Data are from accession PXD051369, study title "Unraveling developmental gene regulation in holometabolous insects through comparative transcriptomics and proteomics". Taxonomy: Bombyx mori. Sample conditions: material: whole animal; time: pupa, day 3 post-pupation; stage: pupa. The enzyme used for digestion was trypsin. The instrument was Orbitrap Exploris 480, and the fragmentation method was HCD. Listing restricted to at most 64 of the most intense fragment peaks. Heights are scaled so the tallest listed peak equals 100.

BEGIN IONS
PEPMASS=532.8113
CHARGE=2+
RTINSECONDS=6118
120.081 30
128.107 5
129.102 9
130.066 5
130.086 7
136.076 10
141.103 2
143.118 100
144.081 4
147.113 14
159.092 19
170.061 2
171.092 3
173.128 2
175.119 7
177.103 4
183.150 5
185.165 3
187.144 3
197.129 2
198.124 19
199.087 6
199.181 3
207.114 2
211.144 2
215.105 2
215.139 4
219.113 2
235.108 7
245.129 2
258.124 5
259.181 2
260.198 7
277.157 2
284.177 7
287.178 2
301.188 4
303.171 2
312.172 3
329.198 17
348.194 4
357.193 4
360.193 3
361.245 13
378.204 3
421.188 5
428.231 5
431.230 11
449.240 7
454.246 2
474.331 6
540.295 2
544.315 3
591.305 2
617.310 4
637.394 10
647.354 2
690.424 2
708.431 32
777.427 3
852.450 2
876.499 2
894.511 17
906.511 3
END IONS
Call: (+57.02)-LWAYLTIK
Estimated confidence: 85%
Elemental formula: C53H81N11O12
Precursor mass error: +1.3 ppm
Share of listed intensity explained: 66%
Backbone bonds with an ion: 7 of 7
Residues whose order the peaks leave open: none
Explained peaks:
ion	m/z
y1	147.113
y2	260.198
y3	361.245
y4	474.331
y5	637.394
y6	708.431
y7	894.511
b2	357.193
b3	428.231
y1-H2O	129.102
y1-NH3	130.086
y6-H2O	690.424
y7-H2O	876.499
a1	143.118
a2	329.198
LT-CO internal	187.144
LT-H2O internal	197.129
AY-CO internal	207.114
LT internal	215.139
AY internal	235.108
WA internal	258.124
YL internal	277.157
AYL internal	348.194
YLT-H2O internal	360.193
YLT internal	378.204
WAY internal	421.188
AYLT internal	449.240
imm. Y	136.076
imm. W	159.092